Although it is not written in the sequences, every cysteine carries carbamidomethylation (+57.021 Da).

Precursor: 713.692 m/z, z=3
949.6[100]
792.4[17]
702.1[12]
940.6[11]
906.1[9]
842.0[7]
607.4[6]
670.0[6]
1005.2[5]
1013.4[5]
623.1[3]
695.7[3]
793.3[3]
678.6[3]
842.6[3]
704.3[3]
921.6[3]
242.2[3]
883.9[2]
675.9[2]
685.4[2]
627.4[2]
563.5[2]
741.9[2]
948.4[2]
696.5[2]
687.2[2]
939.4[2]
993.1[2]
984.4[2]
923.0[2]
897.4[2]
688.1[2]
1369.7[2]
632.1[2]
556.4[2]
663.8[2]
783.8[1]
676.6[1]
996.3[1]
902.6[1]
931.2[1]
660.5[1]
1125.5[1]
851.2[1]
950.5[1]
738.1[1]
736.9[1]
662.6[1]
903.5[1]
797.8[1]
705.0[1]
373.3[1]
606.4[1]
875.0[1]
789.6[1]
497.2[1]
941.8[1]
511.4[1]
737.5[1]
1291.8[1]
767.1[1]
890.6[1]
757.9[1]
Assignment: IQSQVTIEDGFENAPHAFK(+8.01)
How sure: 0.99
Chemical formula: C89[13C]6H143N23[15N]2O31
Monoisotopic mass: 2138.0524 Da
Bonds covered: 9 of 18
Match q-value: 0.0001
Protein match: Uncharacterized protein (NWMN_2091, A0A0H3KI57)
Measured neutral mass: 2138.054 Da
Order taken from the database: I1-Q2, V5-I7, E8-D9, G10-F11, E12-N13, P15-H16, A17-K19
Peaks accounted for:
949.6[100] <y(17)^2>
792.4[17] <y(7) or y(14)^2>
702.1[12] <n/a>
940.6[11] <y(17)-18^2>
906.1[9] <y(16)^2>
842.0[7] <y(15)^2>
607.4[6] <y(5)>
670.0[6] <n/a>
1005.2[5] <n/a>
1013.4[5] <n/a>
623.1[3] <n/a>
695.7[3] <n/a>
793.3[3] <n/a>
678.6[3] <y(6)>
842.6[3] <n/a>
704.3[3] <n/a>
921.6[3] <y(8)>
242.2[3] <b(2)>
883.9[2] <b(16)^2>
675.9[2] <n/a>
685.4[2] <y(12)^2>
627.4[2] <n/a>
563.5[2] <y(10)^2>
741.9[2] <n/a>
948.4[2] <n/a>
696.5[2] <n/a>
687.2[2] <n/a>
939.4[2] <n/a>
993.1[2] <n/a>
984.4[2] <n/a>
923.0[2] <n/a>
897.4[2] <n/a>
688.1[2] <n/a>
1369.7[2] <y(12)>
632.1[2] <n/a>
556.4[2] <n/a>
663.8[2] <n/a>
783.8[1] <n/a>
676.6[1] <n/a>
996.3[1] <n/a>
902.6[1] <n/a>
931.2[1] <n/a>
660.5[1] <n/a>
1125.5[1] <n/a>
851.2[1] <n/a>
950.5[1] <n/a>
738.1[1] <n/a>
736.9[1] <n/a>
662.6[1] <n/a>
903.5[1] <n/a>
797.8[1] <n/a>
705.0[1] <n/a>
373.3[1] <n/a>
606.4[1] <n/a>
875.0[1] <n/a>
789.6[1] <n/a>
497.2[1] <n/a>
941.8[1] <n/a>
511.4[1] <n/a>
737.5[1] <n/a>
1291.8[1] <n/a>
767.1[1] <n/a>
890.6[1] <n/a>
757.9[1] <n/a>

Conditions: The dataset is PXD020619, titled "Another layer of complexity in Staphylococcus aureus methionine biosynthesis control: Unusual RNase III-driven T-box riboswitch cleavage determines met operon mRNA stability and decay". The sample under study is from Staphylococcus aureus subsp. aureus str. Newman. Protein cleavage by trypsin. Fragmentation by CID. MS2 resolution: low (0.5 m/z tolerance).